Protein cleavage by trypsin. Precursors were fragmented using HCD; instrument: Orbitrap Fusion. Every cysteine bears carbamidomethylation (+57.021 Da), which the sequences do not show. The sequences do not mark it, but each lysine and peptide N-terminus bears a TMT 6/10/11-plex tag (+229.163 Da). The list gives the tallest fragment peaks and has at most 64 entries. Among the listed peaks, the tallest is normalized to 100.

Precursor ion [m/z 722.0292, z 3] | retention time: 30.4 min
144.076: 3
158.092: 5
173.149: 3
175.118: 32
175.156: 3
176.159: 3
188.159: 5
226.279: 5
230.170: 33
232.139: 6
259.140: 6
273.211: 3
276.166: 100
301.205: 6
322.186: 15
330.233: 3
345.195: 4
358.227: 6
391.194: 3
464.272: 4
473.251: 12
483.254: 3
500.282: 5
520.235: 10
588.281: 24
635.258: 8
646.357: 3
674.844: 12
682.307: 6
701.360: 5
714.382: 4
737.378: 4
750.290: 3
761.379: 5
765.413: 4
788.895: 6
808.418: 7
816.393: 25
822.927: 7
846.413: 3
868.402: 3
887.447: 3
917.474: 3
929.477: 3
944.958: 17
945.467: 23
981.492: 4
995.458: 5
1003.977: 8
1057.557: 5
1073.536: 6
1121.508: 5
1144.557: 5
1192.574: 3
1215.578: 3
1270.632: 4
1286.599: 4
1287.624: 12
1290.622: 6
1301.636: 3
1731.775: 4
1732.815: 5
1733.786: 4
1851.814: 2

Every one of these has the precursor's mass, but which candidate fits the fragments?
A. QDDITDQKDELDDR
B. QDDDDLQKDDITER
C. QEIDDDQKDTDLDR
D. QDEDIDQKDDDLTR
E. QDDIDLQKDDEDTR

E
Totals of matched b and y ions: 7 for A, 6 for B, 2 for C, 6 for D and 19 for E.

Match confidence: 99%
Peak assignments:
m/z 276.166: y2
m/z 230.170: intact tag
m/z 175.118: y1
m/z 816.393: b5
m/z 588.281: b3
m/z 945.467: b12²⁺ 13C
m/z 944.958: b12²⁺
m/z 473.251: b2
m/z 674.844: y9²⁺
m/z 520.235: y4
m/z 635.258: y5
m/z 822.927: b10²⁺
m/z 788.895: y11²⁺
m/z 259.140: y2-NH3
m/z 358.227: b1
m/z 158.092: y1-NH3
m/z 701.360: b4
m/z 765.413: b9²⁺
m/z 330.233: a1
m/z 887.447: b11²⁺
m/z 929.477: b6
m/z 391.194: y3
m/z 750.290: y6
m/z 846.413: y12²⁺